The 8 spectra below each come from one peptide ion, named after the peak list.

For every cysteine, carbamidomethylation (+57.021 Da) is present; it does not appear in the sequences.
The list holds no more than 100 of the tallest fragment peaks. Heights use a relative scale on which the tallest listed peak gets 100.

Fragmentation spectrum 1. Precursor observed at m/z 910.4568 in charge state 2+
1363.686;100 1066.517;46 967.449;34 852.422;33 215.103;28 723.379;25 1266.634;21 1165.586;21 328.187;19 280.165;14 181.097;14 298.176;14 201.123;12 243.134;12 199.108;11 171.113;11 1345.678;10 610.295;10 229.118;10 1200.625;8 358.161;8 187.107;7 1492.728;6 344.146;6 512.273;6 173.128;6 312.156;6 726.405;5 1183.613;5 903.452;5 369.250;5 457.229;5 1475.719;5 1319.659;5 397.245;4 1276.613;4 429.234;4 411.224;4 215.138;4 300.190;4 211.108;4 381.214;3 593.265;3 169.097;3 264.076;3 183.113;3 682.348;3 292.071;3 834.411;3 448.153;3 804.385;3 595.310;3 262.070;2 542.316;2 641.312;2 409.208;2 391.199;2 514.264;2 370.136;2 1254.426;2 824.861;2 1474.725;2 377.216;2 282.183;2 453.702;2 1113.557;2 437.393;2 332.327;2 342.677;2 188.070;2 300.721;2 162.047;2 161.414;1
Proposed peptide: VDLEPTVVDEIRTGNY - almost certain
Precursor mass error: -0.5 ppm
Matched intensity: 82%
Cleavages seen: 10 of 15
Stretches of unproven order: V1-D2, R12-Y16
Fragment ions:
m/z 610.295: y5
m/z 723.379: y6
m/z 852.422: y7
m/z 967.449: y8
m/z 1066.517: y9
m/z 1165.586: y10
m/z 1266.634: y11
m/z 1363.686: y12
m/z 682.348: y12^2
m/z 1492.728: y13
m/z 215.103: b2
m/z 328.187: b3
m/z 457.229: b4
m/z 593.265: y5-17
m/z 834.411: y7-18
m/z 1345.678: y12-18
m/z 1474.725: y13-18
m/z 187.107: a2
m/z 300.190: a3
m/z 429.234: a4
m/z 171.113: int PT-28
m/z 173.128: int TV-28
m/z 181.097: int PT-18
m/z 183.113: int TV-18
m/z 199.108: int PT
m/z 201.123: int TV
m/z 215.138: int LE-28
m/z 229.118: int DL
m/z 243.134: int LE
m/z 280.165: int PTV-18
m/z 298.176: int PTV
m/z 344.146: int VDE
m/z 358.161: int DLE
m/z 397.245: int PTVV
m/z 512.273: int PTVVD
m/z 514.264: int DEIR
m/z 641.312: int PTVVDE

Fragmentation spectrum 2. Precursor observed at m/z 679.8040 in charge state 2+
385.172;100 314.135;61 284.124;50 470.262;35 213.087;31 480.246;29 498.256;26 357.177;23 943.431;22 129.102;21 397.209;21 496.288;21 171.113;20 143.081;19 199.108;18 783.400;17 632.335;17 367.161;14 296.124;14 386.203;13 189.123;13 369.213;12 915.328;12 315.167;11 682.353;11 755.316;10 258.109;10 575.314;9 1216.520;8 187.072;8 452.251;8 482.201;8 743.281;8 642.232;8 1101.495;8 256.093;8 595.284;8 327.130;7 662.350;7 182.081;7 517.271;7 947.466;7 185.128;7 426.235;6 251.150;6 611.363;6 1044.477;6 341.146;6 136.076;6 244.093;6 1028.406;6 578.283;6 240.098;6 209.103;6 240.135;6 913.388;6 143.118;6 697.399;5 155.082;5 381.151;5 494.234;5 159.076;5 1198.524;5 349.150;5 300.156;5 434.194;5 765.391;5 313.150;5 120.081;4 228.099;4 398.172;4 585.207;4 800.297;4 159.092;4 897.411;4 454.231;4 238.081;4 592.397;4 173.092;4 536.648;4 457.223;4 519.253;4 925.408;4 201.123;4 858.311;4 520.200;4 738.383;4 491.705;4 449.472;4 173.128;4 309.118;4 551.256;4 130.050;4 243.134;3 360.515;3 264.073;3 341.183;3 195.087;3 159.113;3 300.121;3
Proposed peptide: AADGTCTGEHGIGL - almost certain
Precursor mass error: +0.2 ppm
Matched intensity: 17%
Cleavages seen: 8 of 13
Stretches of unproven order: G8-E9, H10-I12, G13-L14
Fragment ions:
m/z 189.123: y2
m/z 496.288: y5
m/z 682.353: y7
m/z 783.400: y8
m/z 943.431: y9
m/z 1044.477: y10
m/z 1101.495: y11
m/z 551.256: y11^2
m/z 1216.520: y12
m/z 143.081: b2
m/z 258.109: b3
m/z 171.113: y2-18
m/z 765.391: y8-18
m/z 1198.524: y12-18
m/z 240.098: b3-18
m/z 520.200: b11-18^2

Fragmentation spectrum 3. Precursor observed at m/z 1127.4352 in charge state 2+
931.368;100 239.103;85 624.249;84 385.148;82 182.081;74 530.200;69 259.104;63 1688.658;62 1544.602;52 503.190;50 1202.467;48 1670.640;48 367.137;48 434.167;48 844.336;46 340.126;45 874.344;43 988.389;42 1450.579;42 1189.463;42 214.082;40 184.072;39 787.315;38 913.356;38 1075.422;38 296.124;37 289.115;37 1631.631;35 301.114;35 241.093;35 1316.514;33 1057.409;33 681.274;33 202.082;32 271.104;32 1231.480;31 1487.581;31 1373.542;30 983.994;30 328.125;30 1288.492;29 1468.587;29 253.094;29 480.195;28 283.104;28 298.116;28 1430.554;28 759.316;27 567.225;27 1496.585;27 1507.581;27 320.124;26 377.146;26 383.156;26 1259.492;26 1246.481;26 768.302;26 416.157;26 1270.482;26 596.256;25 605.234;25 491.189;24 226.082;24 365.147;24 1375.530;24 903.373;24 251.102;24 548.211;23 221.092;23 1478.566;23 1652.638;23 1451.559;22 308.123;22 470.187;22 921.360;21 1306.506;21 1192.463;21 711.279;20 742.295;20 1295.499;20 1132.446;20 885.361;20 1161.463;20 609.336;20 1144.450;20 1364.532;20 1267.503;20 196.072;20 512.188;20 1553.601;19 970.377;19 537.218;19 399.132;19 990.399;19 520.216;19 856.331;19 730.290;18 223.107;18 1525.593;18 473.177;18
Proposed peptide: GSGGGSYGSGGGGGGHGSYGSGSSSGGY - almost certain
Precursor mass error: -1.4 ppm
Matched intensity: 40%
Cleavages seen: 21 of 27
Stretches of unproven order: G1-G3, G5-Y7, S21-S23
Fragment ions:
m/z 182.081: y1
m/z 239.103: y2
m/z 296.124: y3
m/z 383.156: y4
m/z 470.187: y5
m/z 921.360: y10
m/z 1202.467: y13
m/z 1259.492: y14
m/z 1316.514: y15
m/z 1373.542: y16
m/z 1430.554: y17
m/z 1487.581: y18
m/z 1544.602: y19
m/z 1631.631: y20
m/z 1688.658: y21
m/z 202.082: b3
m/z 259.104: b4
m/z 1189.463: b16
m/z 1246.481: b17
m/z 1496.585: b19
m/z 1553.601: b20
m/z 221.092: y2-18
m/z 365.147: y4-18
m/z 1670.640: y21-18
m/z 184.072: b3-18
m/z 241.093: b4-18
m/z 298.116: b5-18
m/z 385.148: b6-18
m/z 548.211: b7-18
m/z 605.234: b8-18
m/z 1478.566: b19-18
m/z 768.302: b20-18^2
m/z 1161.463: a16
m/z 1468.587: a19
m/z 289.115: int GSGS
m/z 308.123: int GSY

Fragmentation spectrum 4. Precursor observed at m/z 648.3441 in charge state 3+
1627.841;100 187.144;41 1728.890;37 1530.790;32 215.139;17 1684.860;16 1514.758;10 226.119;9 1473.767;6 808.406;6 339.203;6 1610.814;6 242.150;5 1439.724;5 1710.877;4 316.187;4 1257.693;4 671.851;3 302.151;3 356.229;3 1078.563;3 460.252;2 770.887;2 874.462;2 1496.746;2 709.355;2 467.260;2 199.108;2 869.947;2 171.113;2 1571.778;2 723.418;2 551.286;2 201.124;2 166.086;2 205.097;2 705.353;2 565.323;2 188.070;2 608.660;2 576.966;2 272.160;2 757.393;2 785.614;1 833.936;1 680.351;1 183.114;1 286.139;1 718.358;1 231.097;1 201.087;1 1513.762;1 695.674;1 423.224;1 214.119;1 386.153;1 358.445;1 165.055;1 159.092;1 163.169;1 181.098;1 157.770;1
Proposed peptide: TITPGSEQVRATIERDGL - highly likely
Precursor mass error: -0.8 ppm
Matched intensity: 70%
Cleavages seen: 8 of 17
Stretches of unproven order: T1-I2, S6-E7, V9-R10, A11-E14, R15-L18
Fragment ions:
m/z 460.252: y4
m/z 874.462: y8
m/z 565.323: y10^2
m/z 1257.693: y11
m/z 1473.767: y13
m/z 1530.790: y14
m/z 1627.841: y15
m/z 1728.890: y16
m/z 576.966: y16^3
m/z 215.139: b2
m/z 316.187: b3
m/z 171.113: y2-18
m/z 286.139: y3-18
m/z 1513.762: y14-17
m/z 1610.814: y15-17
m/z 1710.877: y16-18
m/z 187.144: a2
m/z 181.098: int TP-18
m/z 199.108: int TP

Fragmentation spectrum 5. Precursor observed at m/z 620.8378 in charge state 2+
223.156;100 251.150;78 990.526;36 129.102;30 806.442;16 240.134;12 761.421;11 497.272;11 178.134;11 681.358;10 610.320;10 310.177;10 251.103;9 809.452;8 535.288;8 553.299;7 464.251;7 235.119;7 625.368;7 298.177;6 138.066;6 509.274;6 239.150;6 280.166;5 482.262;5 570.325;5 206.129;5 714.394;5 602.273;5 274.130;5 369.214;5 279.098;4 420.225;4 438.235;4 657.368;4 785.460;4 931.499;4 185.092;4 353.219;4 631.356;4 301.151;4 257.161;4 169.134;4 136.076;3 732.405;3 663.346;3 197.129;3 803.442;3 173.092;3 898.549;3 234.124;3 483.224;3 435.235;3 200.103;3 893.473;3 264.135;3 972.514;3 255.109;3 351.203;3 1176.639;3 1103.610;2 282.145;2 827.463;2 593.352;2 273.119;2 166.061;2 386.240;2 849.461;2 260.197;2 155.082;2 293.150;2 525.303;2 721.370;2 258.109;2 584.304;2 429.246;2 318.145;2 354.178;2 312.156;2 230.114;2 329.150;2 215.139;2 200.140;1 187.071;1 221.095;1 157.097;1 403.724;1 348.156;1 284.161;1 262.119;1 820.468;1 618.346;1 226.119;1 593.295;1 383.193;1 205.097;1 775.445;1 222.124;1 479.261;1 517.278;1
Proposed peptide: HLPSPVTAQKY - almost certain
Precursor mass error: -0.1 ppm
Matched intensity: 63%
Cleavages seen: 8 of 10
Stretches of unproven order: P5-V6, K10-Y11
Fragment ions:
m/z 310.177: y2
m/z 438.235: y3
m/z 509.274: y4
m/z 610.320: y5
m/z 806.442: y7
m/z 403.724: y7^2
m/z 893.473: y8
m/z 990.526: y9
m/z 1103.610: y10
m/z 251.150: b2
m/z 435.235: b4
m/z 631.356: b6
m/z 732.405: b7
m/z 803.442: b8
m/z 931.499: b9
m/z 293.150: y2-17
m/z 420.225: y3-18
m/z 593.295: y5-17
m/z 972.514: y9-18
m/z 714.394: b7-18
m/z 223.156: a2
m/z 775.445: a8
m/z 155.082: int TA-18
m/z 157.097: int PS-28
m/z 169.134: int PV-28
m/z 173.092: int TA
m/z 185.092: int PS
m/z 197.129: int PV
m/z 200.103: int AQ
m/z 257.161: int QK
m/z 264.135: int PSP-18
m/z 280.166: int LPS-18
m/z 282.145: int PSP
m/z 284.161: int SPV
m/z 298.177: int LPS
m/z 301.151: int TAQ
m/z 369.214: int PVTA
m/z 429.246: int TAQK
m/z 482.262: int PSPVT
m/z 497.272: int PVTAQ
m/z 553.299: int PSPVTA
m/z 625.368: int PVTAQK
m/z 136.076: imm(Y)

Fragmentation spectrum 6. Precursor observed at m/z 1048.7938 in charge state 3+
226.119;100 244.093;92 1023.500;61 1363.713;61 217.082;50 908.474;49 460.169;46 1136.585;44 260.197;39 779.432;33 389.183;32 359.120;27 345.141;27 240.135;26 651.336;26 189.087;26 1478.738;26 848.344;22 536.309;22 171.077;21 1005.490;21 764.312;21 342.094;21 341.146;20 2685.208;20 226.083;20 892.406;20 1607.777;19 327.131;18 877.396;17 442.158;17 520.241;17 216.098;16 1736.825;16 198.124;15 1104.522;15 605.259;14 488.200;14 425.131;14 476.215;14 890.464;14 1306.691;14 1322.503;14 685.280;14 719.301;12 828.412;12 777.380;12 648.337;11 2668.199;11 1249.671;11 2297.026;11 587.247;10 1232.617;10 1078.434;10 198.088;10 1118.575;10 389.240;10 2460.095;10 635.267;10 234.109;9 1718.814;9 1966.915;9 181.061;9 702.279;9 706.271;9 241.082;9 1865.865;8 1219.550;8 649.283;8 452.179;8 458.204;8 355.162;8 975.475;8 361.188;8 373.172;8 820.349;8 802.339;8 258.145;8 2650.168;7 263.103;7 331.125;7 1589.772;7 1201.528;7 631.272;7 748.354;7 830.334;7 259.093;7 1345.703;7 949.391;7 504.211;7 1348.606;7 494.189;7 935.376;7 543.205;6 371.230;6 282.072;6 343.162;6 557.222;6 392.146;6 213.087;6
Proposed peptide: TDQDPQYSENTEEEDGGLIDEKDFEKL - almost certain
Precursor mass error: +0.5 ppm
Matched intensity: 77%
Cleavages seen: 23 of 26
Stretches of unproven order: T1-D2, E9-N10, K26-L27
Fragment ions:
m/z 260.197: y2
m/z 389.240: y3
m/z 536.309: y4
m/z 651.336: y5
m/z 779.432: y6
m/z 908.474: y7
m/z 1023.500: y8
m/z 1136.585: y9
m/z 1249.671: y10
m/z 1306.691: y11
m/z 1363.713: y12
m/z 1478.738: y13
m/z 1607.777: y14
m/z 1736.825: y15
m/z 1865.865: y16
m/z 1966.915: y17
m/z 2297.026: y20
m/z 2460.095: y21
m/z 2685.208: y23
m/z 217.082: b2
m/z 345.141: b3
m/z 460.169: b4
m/z 557.222: b5
m/z 685.280: b6
m/z 848.344: b7
m/z 935.376: b8
m/z 371.230: y3-18
m/z 890.464: y7-18
m/z 1005.490: y8-18
m/z 1118.575: y9-18
m/z 1345.703: y12-18
m/z 1589.772: y14-18
m/z 1718.814: y15-18
m/z 2668.199: y23-17
m/z 327.131: b3-18
m/z 442.158: b4-18
m/z 830.334: b7-18
m/z 189.087: a2
m/z 820.349: a7
m/z 198.088: int NT-18
m/z 198.124: int PQ-28
m/z 213.087: int DP
m/z 216.098: int NT
m/z 226.119: int PQ
m/z 240.135: int EK-18
m/z 241.082: int EE-18
m/z 244.093: int DQ
m/z 258.145: int EK
m/z 259.093: int EE
m/z 263.103: int DF
m/z 331.125: int SEN
m/z 341.146: int QDP
m/z 343.162: int DGGL
m/z 355.162: int DEK-18
m/z 359.120: int DQD
m/z 373.172: int DEK
m/z 389.183: int PQY
m/z 392.146: int DFE
m/z 476.215: int PQYS
m/z 488.200: int DEKD
m/z 494.189: int YSEN
m/z 504.211: int DPQY
m/z 520.241: int EKDF
m/z 605.259: int PQYSE
m/z 719.301: int PQYSEN

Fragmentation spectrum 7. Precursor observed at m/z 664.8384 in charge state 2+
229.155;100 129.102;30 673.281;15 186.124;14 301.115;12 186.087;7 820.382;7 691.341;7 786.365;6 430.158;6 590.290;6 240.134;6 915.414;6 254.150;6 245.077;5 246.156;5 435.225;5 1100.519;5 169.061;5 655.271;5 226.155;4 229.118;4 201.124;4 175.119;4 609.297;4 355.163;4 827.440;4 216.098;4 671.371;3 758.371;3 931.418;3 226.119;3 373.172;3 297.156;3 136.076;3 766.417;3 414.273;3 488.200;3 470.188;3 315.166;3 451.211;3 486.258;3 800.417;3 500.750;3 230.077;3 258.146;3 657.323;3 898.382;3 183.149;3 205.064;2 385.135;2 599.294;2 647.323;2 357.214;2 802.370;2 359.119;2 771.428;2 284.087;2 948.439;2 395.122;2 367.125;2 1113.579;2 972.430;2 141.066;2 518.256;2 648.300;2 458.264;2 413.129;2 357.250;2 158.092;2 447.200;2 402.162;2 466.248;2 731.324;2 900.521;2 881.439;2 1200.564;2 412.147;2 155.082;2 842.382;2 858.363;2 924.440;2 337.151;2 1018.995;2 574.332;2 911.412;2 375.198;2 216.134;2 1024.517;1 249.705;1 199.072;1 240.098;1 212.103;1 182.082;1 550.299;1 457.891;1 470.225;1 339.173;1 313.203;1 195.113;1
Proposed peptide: ANDEKDLEGKPL - almost certain
Precursor mass error: +0.2 ppm
Matched intensity: 60%
Cleavages seen: 10 of 11
Stretches of unproven order: A1-N2
Fragment ions:
m/z 229.155: y2
m/z 357.250: y3
m/z 414.273: y4
m/z 771.428: y7
m/z 186.087: b2
m/z 301.115: b3
m/z 430.158: b4
m/z 673.281: b6
m/z 786.365: b7
m/z 915.414: b8
m/z 972.430: b9
m/z 1100.519: b10
m/z 599.294: b11^2
m/z 169.061: b2-17
m/z 284.087: b3-17
m/z 412.147: b4-18
m/z 413.129: b4-17
m/z 655.271: b6-18
m/z 898.382: b8-17
m/z 590.290: b11-18^2
m/z 158.092: a2
m/z 402.162: a4
m/z 758.371: a7
m/z 186.124: int GK
m/z 201.124: int DL-28
m/z 226.155: int KP
m/z 229.118: int DL
m/z 230.077: int ND
m/z 240.134: int EK-18
m/z 245.077: int DE
m/z 258.146: int EK
m/z 297.156: int EGK-18
m/z 315.166: int EGK
m/z 355.163: int DEK-18
m/z 357.214: int KDL
m/z 359.119: int NDE
m/z 373.172: int DEK
m/z 486.258: int EKDL
m/z 488.200: int DEKD

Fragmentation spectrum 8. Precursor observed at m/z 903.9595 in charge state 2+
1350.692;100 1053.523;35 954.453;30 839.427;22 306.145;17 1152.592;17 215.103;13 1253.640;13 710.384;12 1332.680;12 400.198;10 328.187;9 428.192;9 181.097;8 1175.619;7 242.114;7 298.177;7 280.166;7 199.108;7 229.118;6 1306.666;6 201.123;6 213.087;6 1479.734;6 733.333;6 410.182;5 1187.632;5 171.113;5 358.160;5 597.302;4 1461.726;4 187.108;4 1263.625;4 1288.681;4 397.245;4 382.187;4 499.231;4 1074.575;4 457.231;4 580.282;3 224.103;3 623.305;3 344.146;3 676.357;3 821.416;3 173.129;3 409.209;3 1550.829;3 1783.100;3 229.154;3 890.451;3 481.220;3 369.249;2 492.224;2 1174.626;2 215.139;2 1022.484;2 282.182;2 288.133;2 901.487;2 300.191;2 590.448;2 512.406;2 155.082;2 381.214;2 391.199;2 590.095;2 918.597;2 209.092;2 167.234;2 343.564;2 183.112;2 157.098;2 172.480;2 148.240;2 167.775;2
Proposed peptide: VDLEPTVVDEIRTGTY - almost certain
Precursor mass error: -0.1 ppm
Matched intensity: 67%
Cleavages seen: 10 of 15
Stretches of unproven order: V1-D2, R12-Y16
Fragment ions:
m/z 597.302: y5
m/z 710.384: y6
m/z 839.427: y7
m/z 954.453: y8
m/z 1053.523: y9
m/z 1152.592: y10
m/z 1253.640: y11
m/z 1350.692: y12
m/z 1479.734: y13
m/z 215.103: b2
m/z 328.187: b3
m/z 457.231: b4
m/z 821.416: y7-18
m/z 1332.680: y12-18
m/z 1461.726: y13-18
m/z 187.108: a2
m/z 300.191: a3
m/z 171.113: int PT-28
m/z 173.129: int TV-28
m/z 181.097: int PT-18
m/z 183.112: int TV-18
m/z 199.108: int PT
m/z 201.123: int TV
m/z 229.118: int DL
m/z 280.166: int PTV-18
m/z 298.177: int PTV
m/z 344.146: int VDE
m/z 358.160: int DLE
m/z 397.245: int PTVV

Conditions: Species: Caenorhabditis elegans. Digestion was done with chymotrypsin.